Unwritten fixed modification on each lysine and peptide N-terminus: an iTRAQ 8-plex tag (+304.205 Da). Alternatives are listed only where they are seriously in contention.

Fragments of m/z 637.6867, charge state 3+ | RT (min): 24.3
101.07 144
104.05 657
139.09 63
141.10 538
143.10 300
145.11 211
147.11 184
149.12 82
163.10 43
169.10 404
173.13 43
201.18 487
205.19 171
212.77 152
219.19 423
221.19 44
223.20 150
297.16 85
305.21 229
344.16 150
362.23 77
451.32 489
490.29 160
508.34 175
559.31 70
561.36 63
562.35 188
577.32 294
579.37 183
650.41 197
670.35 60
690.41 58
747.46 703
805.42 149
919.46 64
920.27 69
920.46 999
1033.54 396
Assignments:
451.32  y1 +K
579.37  y2 +Q
650.41  y3 +A
747.46  y4 +P
362.23  b1 +G
490.29  b2 +Q
577.32  b3 +S
690.41  b4 +I
920.46  b6 +DD
1033.54  b7 +L
561.36  y2-H2O
562.35  y2-NH3
559.31  b3-H2O
141.10  internal-PA-CO
169.10  internal-PA
297.16  internal-PAQ
101.07  Q immonium
104.05  M immonium
305.21  whole tag
Candidates, best first:
1. GQSIDDLMPAQK (99%)
Mods: only the fixed ones
Molecular formula: C68[13C]14H139N21[15N]2O26S
Theoretical neutral mass: 1910.0393 Da
Mass error: -0.5 ppm
Share of listed intensity explained: 66%
Bonds covered: 10 of 11
Residues the ladder does not order: none

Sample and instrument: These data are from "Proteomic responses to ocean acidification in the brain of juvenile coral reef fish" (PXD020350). Organism(s): Acanthochromis polyacanthus. The study examines how elevated CO2 (short-term, long-term developmental and inter-generational exposure) affects the brain proteome of 5-week-old juvenile spiny damselfish whose parents were either behaviourally sensitive or tolerant to elevated CO2. Pools of three brains per treatment and parental phenotype were labelled with iTRAQ 8-plex, giving two experiments (two family lines) each mixing four CO2 treatments for two parental phenotypes. Sample details: material: whole brain; time: juvenile, 5 weeks old; extract: protein, tryptic peptides, SCX fractionated; mixed channels: control and elevated CO2 (short-term, long-term, inter-generational) for sensitive and tolerant parental phenotypes. Enzyme used for proteolysis: trypsin. MS instrument: Q Exactive HF.